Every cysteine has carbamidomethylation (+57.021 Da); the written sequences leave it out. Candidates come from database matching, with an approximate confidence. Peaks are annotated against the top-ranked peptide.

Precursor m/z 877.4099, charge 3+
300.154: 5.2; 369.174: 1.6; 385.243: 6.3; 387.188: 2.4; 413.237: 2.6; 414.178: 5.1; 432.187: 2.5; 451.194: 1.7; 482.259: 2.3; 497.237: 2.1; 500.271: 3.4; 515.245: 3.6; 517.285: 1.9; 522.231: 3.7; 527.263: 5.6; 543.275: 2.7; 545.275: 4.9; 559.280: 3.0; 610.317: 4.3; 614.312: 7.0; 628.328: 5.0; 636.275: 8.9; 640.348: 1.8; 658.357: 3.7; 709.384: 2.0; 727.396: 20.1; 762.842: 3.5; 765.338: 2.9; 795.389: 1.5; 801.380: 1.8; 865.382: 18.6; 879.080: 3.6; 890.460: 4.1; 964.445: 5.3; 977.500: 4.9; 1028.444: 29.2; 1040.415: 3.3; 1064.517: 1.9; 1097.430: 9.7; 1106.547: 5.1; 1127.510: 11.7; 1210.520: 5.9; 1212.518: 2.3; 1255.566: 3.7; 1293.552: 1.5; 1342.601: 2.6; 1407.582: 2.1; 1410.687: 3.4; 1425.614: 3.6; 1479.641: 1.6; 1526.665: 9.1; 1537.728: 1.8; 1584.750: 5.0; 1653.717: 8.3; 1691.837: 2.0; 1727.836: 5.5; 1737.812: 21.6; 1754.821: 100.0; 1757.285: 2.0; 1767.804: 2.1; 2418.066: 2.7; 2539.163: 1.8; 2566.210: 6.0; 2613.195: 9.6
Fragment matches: 559.28 [y5] | 762.84 [b13++] | 977.50 [y9] | 1106.55 [y10] | 1293.55 [b11-H2O] | 1425.61 [b12] | 1653.72 [b14] | 1767.80 [y16-H2O] | 2418.07 [y21]
Putative peptide: VLYQM[+15.9949]GHEYSSNVELASFHSTSK
Conf.: 0.60
Not ruled out: none in contention
Observed mass: 2629.208 Da

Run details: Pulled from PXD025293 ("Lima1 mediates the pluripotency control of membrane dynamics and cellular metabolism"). Material from Mus musculus was analysed. Experimental condition: treatment: proximity-dependent biotinylation of Lima1 interactors; extract: anti-biotin antibody enrichment of biotinylated peptides. The sample was digested using trypsin. The mass spectrometer was timsTOF Pro. Multiply charged fragments may be listed at their singly charged m/z, since the data were charge-deconvoluted.